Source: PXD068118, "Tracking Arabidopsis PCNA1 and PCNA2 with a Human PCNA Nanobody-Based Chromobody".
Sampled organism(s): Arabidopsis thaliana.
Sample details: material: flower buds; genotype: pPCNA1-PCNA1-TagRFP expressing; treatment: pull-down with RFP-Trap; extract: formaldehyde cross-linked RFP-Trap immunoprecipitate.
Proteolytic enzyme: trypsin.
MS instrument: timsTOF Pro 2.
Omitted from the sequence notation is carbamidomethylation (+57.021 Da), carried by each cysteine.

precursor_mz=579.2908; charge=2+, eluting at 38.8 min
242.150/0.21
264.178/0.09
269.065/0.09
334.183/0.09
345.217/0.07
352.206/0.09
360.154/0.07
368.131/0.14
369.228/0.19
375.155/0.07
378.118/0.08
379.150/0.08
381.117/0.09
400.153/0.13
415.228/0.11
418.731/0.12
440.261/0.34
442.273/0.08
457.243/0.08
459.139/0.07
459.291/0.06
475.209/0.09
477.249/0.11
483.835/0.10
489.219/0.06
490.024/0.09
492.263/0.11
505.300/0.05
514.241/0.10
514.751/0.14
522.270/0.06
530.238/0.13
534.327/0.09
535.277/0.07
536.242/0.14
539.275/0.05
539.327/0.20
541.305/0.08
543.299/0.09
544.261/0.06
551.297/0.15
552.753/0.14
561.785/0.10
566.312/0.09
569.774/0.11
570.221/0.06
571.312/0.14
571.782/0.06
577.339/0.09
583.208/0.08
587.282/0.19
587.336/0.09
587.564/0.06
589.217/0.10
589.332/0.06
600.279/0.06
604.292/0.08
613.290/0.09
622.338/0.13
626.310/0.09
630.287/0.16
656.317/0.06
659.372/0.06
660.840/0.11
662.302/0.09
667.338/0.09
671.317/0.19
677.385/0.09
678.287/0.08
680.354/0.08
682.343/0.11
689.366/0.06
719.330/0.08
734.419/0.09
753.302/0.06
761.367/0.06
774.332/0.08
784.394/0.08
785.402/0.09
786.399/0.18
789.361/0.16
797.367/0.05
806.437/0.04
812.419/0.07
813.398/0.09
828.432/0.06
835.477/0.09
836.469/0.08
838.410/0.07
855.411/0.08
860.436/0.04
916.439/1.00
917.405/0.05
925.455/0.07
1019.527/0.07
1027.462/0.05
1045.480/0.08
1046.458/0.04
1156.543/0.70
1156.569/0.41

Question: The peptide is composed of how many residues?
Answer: The peptide is 10 residues long.

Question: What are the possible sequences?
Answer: LQMDMVAPPR
Match probability: 98%
Other possibilities: none close

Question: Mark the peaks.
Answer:
ion	m/z
y3	369.228
y4	440.261
y5	539.327
y7	785.402
y8	916.439
b2	242.150
b7	789.361
y9-NH3	1027.462
y9-NH3++	514.241
a7	761.367
int MDM	378.118

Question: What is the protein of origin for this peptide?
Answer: Pentatricopeptide repeat-containing protein At1g19525 (At1g19525, Q940Z1), residues 293 to 302; the same sequence is also encoded elsewhere (other genes: 4).